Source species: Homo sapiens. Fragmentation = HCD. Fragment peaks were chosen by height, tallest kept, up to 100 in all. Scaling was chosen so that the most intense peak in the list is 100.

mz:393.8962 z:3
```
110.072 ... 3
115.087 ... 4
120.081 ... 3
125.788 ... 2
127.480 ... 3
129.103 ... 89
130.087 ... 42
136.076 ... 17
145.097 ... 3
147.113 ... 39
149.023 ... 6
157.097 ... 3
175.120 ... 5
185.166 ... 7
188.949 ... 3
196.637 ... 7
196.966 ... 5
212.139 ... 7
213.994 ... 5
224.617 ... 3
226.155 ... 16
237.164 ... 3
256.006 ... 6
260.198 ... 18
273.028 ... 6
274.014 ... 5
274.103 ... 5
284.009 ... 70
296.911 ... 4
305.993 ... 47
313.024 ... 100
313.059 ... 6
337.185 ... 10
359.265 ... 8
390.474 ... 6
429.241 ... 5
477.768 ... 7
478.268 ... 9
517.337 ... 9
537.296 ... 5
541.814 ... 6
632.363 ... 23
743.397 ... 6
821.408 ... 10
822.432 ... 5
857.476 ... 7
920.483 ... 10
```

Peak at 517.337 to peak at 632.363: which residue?
The two peaks differ by 115.026; this matches aspartate (D), residue mass 115.027.

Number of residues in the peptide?
Number of residues: 11.

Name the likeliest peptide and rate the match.
1. PKPPQDSAVIK | very strong

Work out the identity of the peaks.
y1-H2O: 129.103
y1-NH3: 130.087
y1: 147.113
b2: 226.155
y2: 260.198
int DSA: 274.103
y3: 359.265
y8^2+: 429.241
y9^2+: 477.768
y5: 517.337
y10^2+: 541.814
y6: 632.363
y7-NH3: 743.397
b8: 821.408
y8: 857.476
b9: 920.483

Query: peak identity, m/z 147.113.
What appears at m/z 147.113 is y1, namely the last residue (K), charge 1+.

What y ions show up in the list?
y1, y2, y3, y5, y6, y8, y9 and y10.

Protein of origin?
Pleckstrin homology domain-containing family A member 1 (PLEKHA1, Q9HB21), residues 184 to 194.

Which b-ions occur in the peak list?
b2, b8 and b9.